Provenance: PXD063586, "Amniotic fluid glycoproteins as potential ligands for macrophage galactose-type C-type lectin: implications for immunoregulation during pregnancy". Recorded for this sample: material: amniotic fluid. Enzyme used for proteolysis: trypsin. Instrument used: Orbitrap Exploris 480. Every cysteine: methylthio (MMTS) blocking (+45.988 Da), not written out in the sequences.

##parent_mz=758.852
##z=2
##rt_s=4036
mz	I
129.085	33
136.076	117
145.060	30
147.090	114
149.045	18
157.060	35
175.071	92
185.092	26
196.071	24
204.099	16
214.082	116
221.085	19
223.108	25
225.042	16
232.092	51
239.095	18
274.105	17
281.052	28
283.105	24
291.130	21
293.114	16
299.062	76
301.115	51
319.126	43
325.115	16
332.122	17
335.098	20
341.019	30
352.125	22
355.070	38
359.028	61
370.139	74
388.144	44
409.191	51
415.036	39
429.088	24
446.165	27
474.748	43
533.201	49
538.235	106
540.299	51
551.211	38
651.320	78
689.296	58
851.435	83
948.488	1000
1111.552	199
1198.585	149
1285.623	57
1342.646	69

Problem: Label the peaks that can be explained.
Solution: [(136.08, "imm(Y)"), (145.06, "internal SG"), (157.06, "b_2-H2O"), (175.07, "b_2"), (185.09, "internal PS"), (204.10, "a_3"), (214.08, "b_3-H2O"), (232.09, "b_3"), (291.13, "a_4"), (301.12, "b_4-H2O"), (319.13, "b_4"), (388.14, "b_5-H2O"), (409.19, "y_3"), (474.75, "y_8++"), (538.24, "y_4"), (540.30, "internal PSLLQ(+0.98)"), (551.21, "b_6-H2O"), (651.32, "y_5"), (689.30, "internal PSLLQ(+0.98)C"), (851.44, "y_7"), (948.49, "y_8"), (1111.55, "y_9"), (1198.59, "y_10"), (1285.62, "y_11"), (1342.65, "y_12")]

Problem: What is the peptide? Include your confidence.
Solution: SSGSSYPSLLQ(+0.98)CLK, probability 0.99

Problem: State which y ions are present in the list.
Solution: y3, y4, y5, y7, y8, y9, y10, y11 and y12.

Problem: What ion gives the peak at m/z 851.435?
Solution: At m/z 851.435: y_7, corresponding to the last 7 residues (SLLQCLK), charge 1+.

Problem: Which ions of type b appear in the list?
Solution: b2, b3 and b4.

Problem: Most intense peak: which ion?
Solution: At m/z 948.488 the ion is y_8, which denotes the last 8 residues (PSLLQCLK), charge 1+.